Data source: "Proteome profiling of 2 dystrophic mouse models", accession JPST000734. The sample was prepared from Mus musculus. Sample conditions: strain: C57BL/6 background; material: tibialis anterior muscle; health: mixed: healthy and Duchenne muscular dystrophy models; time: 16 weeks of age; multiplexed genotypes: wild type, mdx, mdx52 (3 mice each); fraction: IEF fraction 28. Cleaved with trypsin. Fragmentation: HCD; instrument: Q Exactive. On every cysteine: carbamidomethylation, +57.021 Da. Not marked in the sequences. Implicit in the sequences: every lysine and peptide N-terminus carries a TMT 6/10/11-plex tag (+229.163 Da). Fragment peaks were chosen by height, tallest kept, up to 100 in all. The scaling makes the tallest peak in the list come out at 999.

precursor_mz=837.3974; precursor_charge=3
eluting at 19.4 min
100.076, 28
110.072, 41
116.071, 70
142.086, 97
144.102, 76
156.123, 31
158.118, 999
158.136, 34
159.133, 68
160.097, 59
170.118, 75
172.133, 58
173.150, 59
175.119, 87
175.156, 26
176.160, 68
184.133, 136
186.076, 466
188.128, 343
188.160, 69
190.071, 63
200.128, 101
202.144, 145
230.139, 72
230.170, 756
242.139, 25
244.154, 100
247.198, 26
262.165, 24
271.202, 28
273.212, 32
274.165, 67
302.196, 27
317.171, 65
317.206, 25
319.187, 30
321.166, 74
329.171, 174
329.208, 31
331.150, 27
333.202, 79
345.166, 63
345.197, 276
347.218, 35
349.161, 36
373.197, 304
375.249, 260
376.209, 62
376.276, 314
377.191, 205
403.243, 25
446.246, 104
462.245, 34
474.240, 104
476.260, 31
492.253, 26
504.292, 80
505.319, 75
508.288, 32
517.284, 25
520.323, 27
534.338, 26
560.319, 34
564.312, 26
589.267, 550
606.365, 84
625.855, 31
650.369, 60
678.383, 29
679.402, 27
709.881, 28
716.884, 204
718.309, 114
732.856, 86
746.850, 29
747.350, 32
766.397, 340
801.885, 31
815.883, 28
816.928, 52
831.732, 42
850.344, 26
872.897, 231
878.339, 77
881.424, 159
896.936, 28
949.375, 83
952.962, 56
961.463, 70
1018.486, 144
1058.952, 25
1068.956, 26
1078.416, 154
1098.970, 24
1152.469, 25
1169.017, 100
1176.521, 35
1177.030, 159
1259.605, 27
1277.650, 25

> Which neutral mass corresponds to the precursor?
2509.170 Da [(m/z − 1.00728) × 3].

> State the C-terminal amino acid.
Lysine, written K.

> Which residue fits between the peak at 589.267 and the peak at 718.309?
Taking the difference yields 129.042, in agreement with glutamate (E), residue mass 129.043.

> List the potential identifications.
DEDECAEGKHDCTEK [99%]

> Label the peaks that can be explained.
- imm H, 110.072
- intact tag, 230.170
- y2-H2O++, 244.154
- a1, 317.206
- b1, 345.197
- y1, 376.276
- a2, 446.246
- b2, 474.240
- y2, 505.319
- b3, 589.267
- y3, 606.365
- y8++, 716.884
- b4, 718.309
- b9++, 746.850
- b9++ M+1, 747.350
- y4, 766.397
- y10++, 816.928
- a5, 850.344
- b11++, 872.897
- b5, 878.339
- y5, 881.424
- y11++, 896.936
- b6, 949.375
- y12++, 961.463
- y6, 1018.486
- b14-H2O++, 1058.952
- b7, 1078.416

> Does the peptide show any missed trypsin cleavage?
Missed after K9; count 1.